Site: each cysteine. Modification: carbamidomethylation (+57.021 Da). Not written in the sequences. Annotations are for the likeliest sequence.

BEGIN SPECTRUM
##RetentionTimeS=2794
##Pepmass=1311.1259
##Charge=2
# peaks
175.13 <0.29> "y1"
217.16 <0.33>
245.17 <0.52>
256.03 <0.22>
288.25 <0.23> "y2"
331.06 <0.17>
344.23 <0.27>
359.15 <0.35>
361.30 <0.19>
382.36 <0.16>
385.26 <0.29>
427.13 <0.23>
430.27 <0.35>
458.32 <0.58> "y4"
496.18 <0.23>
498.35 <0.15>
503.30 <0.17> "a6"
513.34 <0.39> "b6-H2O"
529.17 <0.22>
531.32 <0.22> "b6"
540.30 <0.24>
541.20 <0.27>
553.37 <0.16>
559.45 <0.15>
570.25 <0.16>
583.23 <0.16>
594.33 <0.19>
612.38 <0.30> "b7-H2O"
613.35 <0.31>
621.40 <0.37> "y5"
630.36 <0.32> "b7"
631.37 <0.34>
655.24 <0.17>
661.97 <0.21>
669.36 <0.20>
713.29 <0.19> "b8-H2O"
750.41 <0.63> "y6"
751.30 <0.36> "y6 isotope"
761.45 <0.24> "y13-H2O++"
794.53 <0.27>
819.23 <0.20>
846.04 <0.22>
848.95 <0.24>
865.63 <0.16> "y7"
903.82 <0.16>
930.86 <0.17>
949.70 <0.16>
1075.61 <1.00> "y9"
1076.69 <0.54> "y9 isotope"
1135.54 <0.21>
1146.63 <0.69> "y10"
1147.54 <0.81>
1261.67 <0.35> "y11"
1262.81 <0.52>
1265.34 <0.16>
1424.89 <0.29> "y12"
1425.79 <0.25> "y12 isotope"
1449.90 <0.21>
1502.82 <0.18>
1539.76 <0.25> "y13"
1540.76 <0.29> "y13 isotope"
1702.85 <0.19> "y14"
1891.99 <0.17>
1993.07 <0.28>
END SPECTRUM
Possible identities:
1. TAGGPFVTTSYDYDAPIDEYGLIR (confidence 99%)
Modifications: none; Theoretical neutral mass: 2620.2333 Da; Matched intensity: 45%; Backbone bonds with an ion: 14 of 23; Order not shown by the fragments: T1-F6, T8-S10, P16-I17, G21-L22

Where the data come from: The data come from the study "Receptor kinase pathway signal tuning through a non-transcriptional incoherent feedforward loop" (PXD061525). The sample material stems from Arabidopsis thaliana. Sample details: treatment: mock; material: seedlings; time: 2 h treatment; extract: anti-GFP immunoprecipitate, MAKR5 gel band 60-100 kDa. Digestion: trypsin. Tandem mass spectra were obtained on Orbitrap Fusion. Fragment m/z values are accurate only to about 0.5.